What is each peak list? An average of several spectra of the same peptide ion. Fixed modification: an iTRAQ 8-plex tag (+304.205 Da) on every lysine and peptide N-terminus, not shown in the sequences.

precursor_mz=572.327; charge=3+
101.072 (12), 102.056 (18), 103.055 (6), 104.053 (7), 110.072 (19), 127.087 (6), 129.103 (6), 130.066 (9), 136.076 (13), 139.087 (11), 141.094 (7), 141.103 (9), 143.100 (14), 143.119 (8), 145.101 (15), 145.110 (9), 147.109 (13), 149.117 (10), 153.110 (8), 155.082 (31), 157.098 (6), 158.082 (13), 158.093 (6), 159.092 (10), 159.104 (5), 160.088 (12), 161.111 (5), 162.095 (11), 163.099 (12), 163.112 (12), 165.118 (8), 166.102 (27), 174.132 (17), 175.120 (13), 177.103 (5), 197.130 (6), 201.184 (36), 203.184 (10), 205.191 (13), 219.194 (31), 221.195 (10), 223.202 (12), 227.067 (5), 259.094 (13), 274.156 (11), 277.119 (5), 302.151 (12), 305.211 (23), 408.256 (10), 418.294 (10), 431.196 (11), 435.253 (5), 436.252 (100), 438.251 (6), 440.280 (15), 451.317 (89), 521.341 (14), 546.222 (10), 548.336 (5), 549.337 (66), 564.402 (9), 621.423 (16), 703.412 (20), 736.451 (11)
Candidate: MIPGFEDGIK
Reliability: almost certain, 99%
Formula: C64[13C]14H127N17[15N]2O21S; Cleavages seen: 7 of 9; Protein match: Trigger factor (tig, P0A850); Position in protein: 194-203; Organism: Escherichia coli; Residues whose order the peaks leave open: P3-G4, F5-E6
Fragment ions:
101.072 12 ?
102.056 18 imm. E
103.055 6 ?
104.053 7 imm. M
110.072 19 ?
127.087 6 ?
129.103 6 ?
130.066 9 ?
136.076 13 ?
139.087 11 ?
141.094 7 ?
141.103 9 ?
143.100 14 ?
143.119 8 ?
145.101 15 ?
145.110 9 ?
147.109 13 ?
149.117 10 ?
153.110 8 ?
155.082 31 ?
157.098 6 ?
158.082 13 ?
158.093 6 ?
159.092 10 ?
159.104 5 ?
160.088 12 ?
161.111 5 ?
162.095 11 ?
163.099 12 ?
163.112 12 ?
165.118 8 ?
166.102 27 ?
174.132 17 ?
175.120 13 ?
177.103 5 ?
197.130 6 ?
201.184 36 ?
203.184 10 ?
205.191 13 ?
219.194 31 ?
221.195 10 ?
223.202 12 ?
227.067 5 ?
259.094 13 ?
274.156 11 ?
277.119 5 ?
302.151 12 int(PGF)
305.211 23 tag ion
408.256 10 a1
418.294 10 ?
431.196 11 int(PGFE)
435.253 5 ?
436.252 100 b1
438.251 6 ?
440.280 15 ?
451.317 89 y1
521.341 14 a2
546.222 10 int(PGFED)
548.336 5 ?
549.337 66 b2
564.402 9 y2
621.423 16 y3
703.412 20 b4
736.451 11 y4

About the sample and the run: Sample origin: Escherichia coli. Fragmentation was done with HCD.